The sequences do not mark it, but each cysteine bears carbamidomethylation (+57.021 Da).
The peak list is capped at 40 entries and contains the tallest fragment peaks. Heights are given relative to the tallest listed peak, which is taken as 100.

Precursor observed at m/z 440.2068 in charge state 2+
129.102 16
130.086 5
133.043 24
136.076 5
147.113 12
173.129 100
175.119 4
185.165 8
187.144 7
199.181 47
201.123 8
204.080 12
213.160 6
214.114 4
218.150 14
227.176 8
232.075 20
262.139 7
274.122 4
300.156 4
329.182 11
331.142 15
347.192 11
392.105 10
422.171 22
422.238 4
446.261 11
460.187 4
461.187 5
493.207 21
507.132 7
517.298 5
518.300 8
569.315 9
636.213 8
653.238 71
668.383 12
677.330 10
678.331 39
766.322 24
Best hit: LLCACDK - firm, 99%
Mods: only the fixed ones
Chemical formula: C35H62N10O12S2
Theoretical neutral mass: 878.3990 Da
Mass error: +0.0 ppm
Intensity explained: 45%
Peaks accounted for:
m/z 653.238: y5
m/z 199.181: a2
m/z 133.043: imm(C(cam))
m/z 766.322: y6
m/z 422.171: y3
m/z 493.207: y4
m/z 129.102: y1-18
m/z 147.113: y1
m/z 392.105: internal-CAC
m/z 227.176: b2
m/z 636.213: y5-17
m/z 507.132: internal-CACD
m/z 262.139: y2
m/z 130.086: y1-17

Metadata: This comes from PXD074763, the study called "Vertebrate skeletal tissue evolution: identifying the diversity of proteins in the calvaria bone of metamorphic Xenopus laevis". The biological material was derived from Xenopus laevis. For digestion, trypsin was used. Instrument | Q Exactive HF-X. Multiply charged fragments may be listed at their singly charged m/z, since the data were charge-deconvoluted.